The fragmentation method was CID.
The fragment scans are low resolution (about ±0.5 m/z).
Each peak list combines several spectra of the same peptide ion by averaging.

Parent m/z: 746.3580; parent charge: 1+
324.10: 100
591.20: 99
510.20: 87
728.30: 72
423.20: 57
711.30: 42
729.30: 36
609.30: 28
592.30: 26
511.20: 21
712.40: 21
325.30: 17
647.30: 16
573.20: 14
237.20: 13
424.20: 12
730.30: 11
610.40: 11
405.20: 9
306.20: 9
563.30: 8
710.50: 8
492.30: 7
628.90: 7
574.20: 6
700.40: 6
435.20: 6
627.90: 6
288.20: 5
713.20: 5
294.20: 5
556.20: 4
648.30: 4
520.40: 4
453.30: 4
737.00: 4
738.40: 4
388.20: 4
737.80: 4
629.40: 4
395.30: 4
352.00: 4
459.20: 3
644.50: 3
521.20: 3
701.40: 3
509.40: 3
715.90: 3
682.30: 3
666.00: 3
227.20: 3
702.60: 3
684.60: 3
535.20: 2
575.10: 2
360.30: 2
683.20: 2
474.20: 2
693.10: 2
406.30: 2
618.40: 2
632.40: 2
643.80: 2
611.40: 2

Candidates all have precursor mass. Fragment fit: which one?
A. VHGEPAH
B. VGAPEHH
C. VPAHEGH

Candidate A, VHGEPAH. Totals of matched b and y ions: 10 for A, 3 for B and 3 for C.

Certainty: 99%
Fragment assignments: b2+ 237.20 | y3-H2O+ 306.20 | y3+ 324.10 | b4-H2O+ 405.20 | b4-H2O+ iso1 406.30 | b4+ 423.20 | b4+ iso1 424.20 | y5+ 510.20 | y5+ iso1 511.20 | b6-H2O+ 573.20 | b6-H2O+ iso1 574.20 | b6+ 591.20 | b6+ iso1 592.30 | y6+ 647.30 | y6+ iso1 648.30 | prec-H2O+ 728.30